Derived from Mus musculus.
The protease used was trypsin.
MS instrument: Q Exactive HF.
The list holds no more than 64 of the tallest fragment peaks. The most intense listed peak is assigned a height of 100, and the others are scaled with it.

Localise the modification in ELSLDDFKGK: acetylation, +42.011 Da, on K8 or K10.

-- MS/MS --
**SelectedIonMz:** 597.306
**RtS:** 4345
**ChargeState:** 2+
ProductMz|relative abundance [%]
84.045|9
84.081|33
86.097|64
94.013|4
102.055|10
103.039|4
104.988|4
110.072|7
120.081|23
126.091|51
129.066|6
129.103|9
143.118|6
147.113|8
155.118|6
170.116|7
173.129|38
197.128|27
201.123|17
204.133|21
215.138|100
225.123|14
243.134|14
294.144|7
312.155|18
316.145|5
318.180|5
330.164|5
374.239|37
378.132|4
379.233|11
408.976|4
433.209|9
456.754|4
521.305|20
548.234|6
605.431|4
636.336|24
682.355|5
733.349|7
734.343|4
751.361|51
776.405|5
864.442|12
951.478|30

With the modification on K8 there is a fit to y_1 at 147.113 and y_2 at 204.133; with it on K10 there is not. With the modification at K8, the peptide reads ELSLDDFK[Acetyl]GK.

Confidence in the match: near certain, 99%
Peak identities: 215.138 [a_2] | 86.097 [immonium L/I] | 126.091 [immonium K(ac)-NH3] | 751.361 [y_6] | 173.129 [int(LS-CO)] | 374.239 [y_3] | 84.081 [immonium K-NH3] | 951.478 [y_8] | 636.336 [y_5] | 120.081 [immonium F] | 204.133 [y_2] | 521.305 [y_4] | 312.155 [b_3-H2O] | 201.123 [int(LS)] | 243.134 [b_2] | 225.123 [b_2-H2O] | 864.442 [y_7] | 102.055 [a_1] | 433.209 [int(DFK[Acetyl])] | 129.103 [y_1-H2O] | 84.045 [immonium E-H2O] | 147.113 [y_1] | 733.349 [y_6-H2O] | 143.118 [immonium K(ac)] | 548.234 [int(DDFK[Acetyl])] | 330.164 [b_3] | 318.180 [int(FK[Acetyl])] | 378.132 [int(DDF)]